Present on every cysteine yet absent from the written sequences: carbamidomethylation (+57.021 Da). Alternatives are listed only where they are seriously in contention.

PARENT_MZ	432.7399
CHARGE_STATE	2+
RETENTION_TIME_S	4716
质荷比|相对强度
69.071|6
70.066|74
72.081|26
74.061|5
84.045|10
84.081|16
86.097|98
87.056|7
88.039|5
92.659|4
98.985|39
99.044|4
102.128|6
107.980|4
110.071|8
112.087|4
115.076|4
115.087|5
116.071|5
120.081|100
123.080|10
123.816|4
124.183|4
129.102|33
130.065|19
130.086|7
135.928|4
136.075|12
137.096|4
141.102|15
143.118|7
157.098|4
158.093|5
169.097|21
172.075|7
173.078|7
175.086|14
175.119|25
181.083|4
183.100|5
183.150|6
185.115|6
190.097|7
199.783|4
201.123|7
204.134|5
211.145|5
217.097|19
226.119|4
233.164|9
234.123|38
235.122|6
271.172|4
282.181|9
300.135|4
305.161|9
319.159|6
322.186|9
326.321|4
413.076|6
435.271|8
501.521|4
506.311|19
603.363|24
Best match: NFPAIFR
Certainty: high, 98%
Modifications: none; Molecular formula: C42H61N11O9; Monoisotopic mass: 863.4654 Da; Matched intensity: 54%; Bond coverage: 5 of 6; From protein: tRNA (guanine-N(7)-)-methyltransferase (METTL1, Q9UBP6); Location: 251-257; Protein's organism: Homo sapiens; Stretches of unproven order: N1-F2
Labelled peaks:
- y1, 175.119
- y2, 322.186
- y3, 435.271
- y4, 506.311
- y5, 603.363
- y1-NH3, 158.093
- y2-NH3, 305.161
- a1, 87.056
- a2, 234.123
- int. PA-CO, 141.102
- int. PA, 169.097
- int. PAI, 282.181
- imm P, 70.066
- imm L/I, 86.097
- imm R-NH3, 112.087
- imm F, 120.081

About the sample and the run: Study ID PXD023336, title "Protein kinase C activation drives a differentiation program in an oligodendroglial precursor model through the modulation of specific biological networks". Organism: Homo sapiens. Sample conditions: strain: MO3.13 oligodendroglial cell line; material: cells; treatment: untreated control; medium: DMEM high glucose with 10% FBS. The protease here was trypsin. Mass spectrometer: Q Exactive. Fragmentation method: HCD.